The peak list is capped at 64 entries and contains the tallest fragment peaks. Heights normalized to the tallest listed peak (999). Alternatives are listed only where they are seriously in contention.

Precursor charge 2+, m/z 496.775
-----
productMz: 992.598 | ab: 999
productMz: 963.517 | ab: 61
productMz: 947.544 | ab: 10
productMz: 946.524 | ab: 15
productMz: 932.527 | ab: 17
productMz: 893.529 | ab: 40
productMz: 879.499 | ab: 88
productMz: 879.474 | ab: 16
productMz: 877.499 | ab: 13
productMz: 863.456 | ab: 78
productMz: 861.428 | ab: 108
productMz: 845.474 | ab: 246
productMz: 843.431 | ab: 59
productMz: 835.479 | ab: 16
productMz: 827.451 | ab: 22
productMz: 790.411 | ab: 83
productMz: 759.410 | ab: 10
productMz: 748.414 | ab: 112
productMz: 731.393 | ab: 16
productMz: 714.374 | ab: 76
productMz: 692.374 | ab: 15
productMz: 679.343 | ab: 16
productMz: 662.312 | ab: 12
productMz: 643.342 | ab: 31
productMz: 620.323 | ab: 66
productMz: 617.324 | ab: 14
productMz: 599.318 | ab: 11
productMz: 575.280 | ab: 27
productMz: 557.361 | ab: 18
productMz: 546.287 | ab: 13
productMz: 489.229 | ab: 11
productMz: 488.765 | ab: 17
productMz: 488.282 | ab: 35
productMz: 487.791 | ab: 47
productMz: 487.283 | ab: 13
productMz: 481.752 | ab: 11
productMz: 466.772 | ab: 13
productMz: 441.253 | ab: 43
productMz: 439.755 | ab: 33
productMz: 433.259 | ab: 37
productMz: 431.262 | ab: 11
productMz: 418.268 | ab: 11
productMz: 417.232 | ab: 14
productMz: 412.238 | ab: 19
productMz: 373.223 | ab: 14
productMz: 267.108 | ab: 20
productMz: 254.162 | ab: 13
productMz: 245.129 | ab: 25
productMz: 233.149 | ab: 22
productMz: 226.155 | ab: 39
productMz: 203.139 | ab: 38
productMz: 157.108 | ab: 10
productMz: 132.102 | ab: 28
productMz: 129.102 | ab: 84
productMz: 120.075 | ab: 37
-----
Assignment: FPKSDSKAL (confident)
Modifications: none; Formula: C45H73N11O14; Bonds covered: 7 of 8; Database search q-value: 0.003; Species: Homo sapiens; Observed mass: 991.535 Da; Order taken from the database: S4-D5
Interpreted peaks: y1 (132.102) | y2 (203.139) | y4 (418.268) | y6 (620.323) | y7 (748.414) | y8 (845.474) | b2 (245.129) | b3 (373.223) | b5 (575.280) | b6 (662.312) | b7 (790.411) | y7-NH3 (731.393) | y8-H2O (827.451) | b8-H2O (843.431) | int(PKSDSK) (643.342)

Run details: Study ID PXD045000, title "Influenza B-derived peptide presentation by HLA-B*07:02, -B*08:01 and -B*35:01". The biological source of the sample is Homo sapiens. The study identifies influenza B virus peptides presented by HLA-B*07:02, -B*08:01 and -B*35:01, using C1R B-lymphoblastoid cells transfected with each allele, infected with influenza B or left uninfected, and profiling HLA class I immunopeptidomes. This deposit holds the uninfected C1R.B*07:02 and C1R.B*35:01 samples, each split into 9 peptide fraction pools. Cryomilled cell lysis, HLA-I immunoaffinity purification with W6/32, acid elution, RP-HPLC fractionation pooled into 9 pools, iRT peptides spiked; DDA LC-MS/MS on Q Exactive Plus. Conditions of this sample: strain: C1R.B*07:02; material: B-lymphoblastoid cells; genotype: transfected with HLA-B*07:02; treatment: uninfected; extract: HLA class I peptides immunopurified with W6/32 antibody; fraction: pool 9. No enzymatic digestion preceded the measurement of these peptides.